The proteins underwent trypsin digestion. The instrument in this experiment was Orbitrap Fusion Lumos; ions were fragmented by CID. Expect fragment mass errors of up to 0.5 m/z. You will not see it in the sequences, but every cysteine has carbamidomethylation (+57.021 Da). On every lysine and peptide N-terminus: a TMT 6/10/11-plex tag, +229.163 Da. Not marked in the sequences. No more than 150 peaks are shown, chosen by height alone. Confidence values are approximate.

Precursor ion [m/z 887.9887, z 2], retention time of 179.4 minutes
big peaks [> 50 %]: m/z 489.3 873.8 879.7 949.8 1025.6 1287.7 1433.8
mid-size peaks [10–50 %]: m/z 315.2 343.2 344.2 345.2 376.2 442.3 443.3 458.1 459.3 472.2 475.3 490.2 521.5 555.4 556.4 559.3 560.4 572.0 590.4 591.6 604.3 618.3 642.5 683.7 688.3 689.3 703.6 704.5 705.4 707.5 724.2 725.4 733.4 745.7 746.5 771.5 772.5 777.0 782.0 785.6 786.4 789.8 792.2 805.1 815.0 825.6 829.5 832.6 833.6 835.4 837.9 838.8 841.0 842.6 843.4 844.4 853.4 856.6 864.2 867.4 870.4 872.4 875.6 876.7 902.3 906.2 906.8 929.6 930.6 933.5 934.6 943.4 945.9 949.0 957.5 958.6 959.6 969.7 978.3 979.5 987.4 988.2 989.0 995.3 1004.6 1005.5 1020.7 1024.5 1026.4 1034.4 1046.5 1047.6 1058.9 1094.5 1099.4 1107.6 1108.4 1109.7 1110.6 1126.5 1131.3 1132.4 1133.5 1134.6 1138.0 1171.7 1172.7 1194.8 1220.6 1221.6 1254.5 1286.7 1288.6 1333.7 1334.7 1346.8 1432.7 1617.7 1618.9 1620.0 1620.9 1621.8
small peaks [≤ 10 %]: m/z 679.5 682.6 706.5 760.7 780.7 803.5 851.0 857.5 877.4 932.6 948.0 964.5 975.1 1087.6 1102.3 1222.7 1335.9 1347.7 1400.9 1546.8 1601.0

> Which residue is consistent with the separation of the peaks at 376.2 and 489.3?
The residue mass of leucine or isoleucine (L/I) is 113.1, which matches the gap of 113.1.

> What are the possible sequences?
- LVLSEASLEDLNSR | secure

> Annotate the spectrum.
mz,ion
489.3,y4
1286.7,b10
1220.6,y11
442.3,b2
1004.6,y9
771.5,b5
642.5,b4
1333.7,y12
555.4,b3
343.2,b1
1432.7,y13
1005.5,y9 iso1
604.3,y5
490.2,y4 iso1
733.4,y6
929.6,b7
842.6,b6
1133.5,y10
933.5,y8
843.4,b6 iso1
315.2,a1
376.2,y3
1171.7,b9

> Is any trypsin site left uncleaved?
No missed cleavages.

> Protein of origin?
RCG20363, isoform CRA_a (Mtarc1, A6JGP5), residues 217 to 230; it is shared, with other genes numbering 1.

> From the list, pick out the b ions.
b1, b2, b3, b4, b5, b6, b7, b9 and b10.